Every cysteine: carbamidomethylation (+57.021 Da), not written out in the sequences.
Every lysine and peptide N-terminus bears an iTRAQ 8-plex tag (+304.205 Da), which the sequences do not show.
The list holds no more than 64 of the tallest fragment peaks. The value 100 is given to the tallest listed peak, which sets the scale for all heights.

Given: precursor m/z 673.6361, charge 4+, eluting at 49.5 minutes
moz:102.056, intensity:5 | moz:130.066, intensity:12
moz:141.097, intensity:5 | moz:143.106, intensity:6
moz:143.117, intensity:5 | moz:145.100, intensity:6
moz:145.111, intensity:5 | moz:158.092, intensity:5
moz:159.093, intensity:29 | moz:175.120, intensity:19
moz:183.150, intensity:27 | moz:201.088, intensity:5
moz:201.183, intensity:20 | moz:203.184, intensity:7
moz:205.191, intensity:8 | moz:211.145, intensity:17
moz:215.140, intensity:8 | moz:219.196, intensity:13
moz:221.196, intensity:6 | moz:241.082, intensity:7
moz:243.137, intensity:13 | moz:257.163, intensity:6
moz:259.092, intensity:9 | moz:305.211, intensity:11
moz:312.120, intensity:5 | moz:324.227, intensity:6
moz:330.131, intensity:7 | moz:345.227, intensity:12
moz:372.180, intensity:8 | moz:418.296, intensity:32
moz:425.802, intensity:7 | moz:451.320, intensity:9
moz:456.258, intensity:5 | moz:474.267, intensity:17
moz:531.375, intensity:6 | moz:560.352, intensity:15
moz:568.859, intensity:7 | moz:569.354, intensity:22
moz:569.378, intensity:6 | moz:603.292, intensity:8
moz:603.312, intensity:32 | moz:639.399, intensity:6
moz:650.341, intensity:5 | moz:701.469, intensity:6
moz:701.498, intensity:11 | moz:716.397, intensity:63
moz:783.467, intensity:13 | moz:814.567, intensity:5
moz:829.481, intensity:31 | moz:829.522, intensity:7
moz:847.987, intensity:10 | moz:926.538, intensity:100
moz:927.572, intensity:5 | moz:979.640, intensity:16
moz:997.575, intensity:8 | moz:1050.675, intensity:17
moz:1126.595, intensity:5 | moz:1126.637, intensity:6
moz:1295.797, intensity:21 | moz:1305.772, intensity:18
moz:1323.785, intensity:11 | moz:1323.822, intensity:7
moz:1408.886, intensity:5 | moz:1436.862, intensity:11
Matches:
1. LKEASWLEEAPLLEEAVR [99%]
Formula: C108[13C]14H199N29[15N]2O36
Theoretical neutral mass: 2690.5104 Da
Explained intensity: 78%
Cleavages seen: 16 of 17
Organism: Felis catus
Neutral mass: 2690.515 Da
Residues the ladder does not order: A16-V17
Peaks accounted for:
102.056 imm(E)
158.092 y1-NH3
159.093 imm(W)
175.120 y1
183.150 internal PL-CO
201.088 internal EA
211.145 internal PL
215.140 internal LE-CO
241.082 internal EE-H2O
243.137 internal LE
257.163 y2-NH3
259.092 internal EE
305.211 intact tag
312.120 internal EEA-H2O
324.227 internal PLL
330.131 internal EEA
345.227 y3
372.180 internal LEE
418.296 b1
425.802 b2 2+
456.258 y4-H2O
474.267 y4
560.352 b5-H2O 2+
569.354 b5 2+
603.312 y5
716.397 y6
783.467 b8 2+
829.481 y7
847.987 b9 2+
926.538 y8
979.640 b3
997.575 y9
1050.675 b4
1126.595 y10
1295.797 a6
1305.772 b6-H2O
1323.785 b6
1408.886 a7
1436.862 b7

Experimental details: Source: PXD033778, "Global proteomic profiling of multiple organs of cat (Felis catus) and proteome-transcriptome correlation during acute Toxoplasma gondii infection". The sample originates from Felis catus. The sample: time: 7 days post-infection. For digestion, trypsin was used. Instrument for these spectra: TripleTOF 5600.